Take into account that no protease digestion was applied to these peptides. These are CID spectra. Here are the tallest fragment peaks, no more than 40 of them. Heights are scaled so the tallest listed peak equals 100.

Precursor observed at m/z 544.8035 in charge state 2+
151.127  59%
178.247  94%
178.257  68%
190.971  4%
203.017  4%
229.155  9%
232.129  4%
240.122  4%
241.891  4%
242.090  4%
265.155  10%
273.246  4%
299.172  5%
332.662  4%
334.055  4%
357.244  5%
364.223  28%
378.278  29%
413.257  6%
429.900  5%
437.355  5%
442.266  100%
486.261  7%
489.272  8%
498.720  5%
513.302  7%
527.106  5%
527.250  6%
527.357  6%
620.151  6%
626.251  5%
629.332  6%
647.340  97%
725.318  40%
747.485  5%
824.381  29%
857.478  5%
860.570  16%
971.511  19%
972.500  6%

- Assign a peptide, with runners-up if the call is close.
  * FLLDSAPLNV, probability 99%

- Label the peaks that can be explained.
  442.266 y4+
647.340 b6+
971.511 b9+
489.272 b4+
513.302 y5+
629.332 b6-H2O+
857.478 b8+
232.129 y2+
Apparently also in the isolation window: SIM[Oxidation]DYVVFV (2+, m/z 544.77): y2+ 265.155, y3+ 364.223, b5+ 626.251, b6+ 725.318, b7+ 824.381